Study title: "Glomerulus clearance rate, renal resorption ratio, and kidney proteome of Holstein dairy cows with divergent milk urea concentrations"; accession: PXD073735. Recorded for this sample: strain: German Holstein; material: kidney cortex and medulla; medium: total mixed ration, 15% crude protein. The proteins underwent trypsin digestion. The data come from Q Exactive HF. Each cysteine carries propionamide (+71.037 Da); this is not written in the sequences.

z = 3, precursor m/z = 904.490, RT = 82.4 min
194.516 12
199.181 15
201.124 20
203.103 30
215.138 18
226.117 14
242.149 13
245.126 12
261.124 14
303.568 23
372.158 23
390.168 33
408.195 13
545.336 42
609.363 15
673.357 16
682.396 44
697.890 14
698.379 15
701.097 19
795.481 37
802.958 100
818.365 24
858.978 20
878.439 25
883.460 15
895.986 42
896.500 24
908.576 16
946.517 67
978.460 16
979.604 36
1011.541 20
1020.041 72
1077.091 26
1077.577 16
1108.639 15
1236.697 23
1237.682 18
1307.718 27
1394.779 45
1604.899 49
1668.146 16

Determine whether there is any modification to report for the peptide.
Yes (oxidation on M5).

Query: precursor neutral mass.
Subtract 1.00728 from the m/z and multiply the result by 3: 2710.448 Da.

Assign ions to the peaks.
545.336 y5
682.396 y6 +H
795.481 y7 +L
908.576 y8 +L
979.604 y9 +A
1108.639 y10 +E
1236.697 y11 +Q
1307.718 y12 +A
1394.779 y13 +S
697.890 y13(2+)
1604.899 y15 +PI
802.958 y15(2+)
895.986 y17(2+) +GE
946.517 y18(2+) +T
1020.041 y19(2+) +F
673.357 b6
245.126 y2-NH3
858.978 y16-NH3(2+)
1011.541 y19-NH3(2+)
201.124 int IS
261.124 int M(ox)L
372.158 int LEM(ox)-H2O
390.168 int LEM(ox)
408.195 int M(ox)LF

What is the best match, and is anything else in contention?
1. VALEM(ox)LFTGEPISAQEALLHGLLSR	99%

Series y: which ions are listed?
y5, y6, y7, y8, y9, y10, y11, y12, y13, y15, y17, y18 and y19.

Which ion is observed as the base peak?
m/z 802.958 is due to y15(2+), that is, the last 15 residues (PISAQEALLHGLLSR), charge 2+.

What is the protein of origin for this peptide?
Enoyl-CoA hydratase domain-containing protein 3, mitochondrial (ECHDC3, E1BLR8), residues 198 to 222.

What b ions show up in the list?
b6.